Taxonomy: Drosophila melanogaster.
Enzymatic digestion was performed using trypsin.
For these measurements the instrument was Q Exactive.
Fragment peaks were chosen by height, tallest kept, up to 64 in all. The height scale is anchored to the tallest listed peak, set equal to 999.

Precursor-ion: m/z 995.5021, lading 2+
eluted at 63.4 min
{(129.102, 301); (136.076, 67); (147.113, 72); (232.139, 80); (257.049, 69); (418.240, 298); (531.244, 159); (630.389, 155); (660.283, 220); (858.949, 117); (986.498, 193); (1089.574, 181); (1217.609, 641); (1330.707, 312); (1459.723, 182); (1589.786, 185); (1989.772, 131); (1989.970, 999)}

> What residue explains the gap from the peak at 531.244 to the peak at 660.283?
With a residue mass of 129.043, glutamate (E) matches the gap of 129.039.

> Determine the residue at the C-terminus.
Arginine [R].

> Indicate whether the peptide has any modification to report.
Yes, list carbamidomethylation on C9.

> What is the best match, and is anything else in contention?
SGEKEEIQC(cam)DALLVSVGR - probable, 90%

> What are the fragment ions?
1217.61 → y11
1330.71 → y12
418.24 → y4
660.28 → b6
986.50 → parent-H2O^2
1089.57 → y10
531.24 → b5
630.39 → y6
858.95 → y15^2
232.14 → y2

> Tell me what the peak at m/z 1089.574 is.
The annotation at m/z 1089.574 is y10, which stands for the last 10 residues (CDALLVSVGR), charge 1+.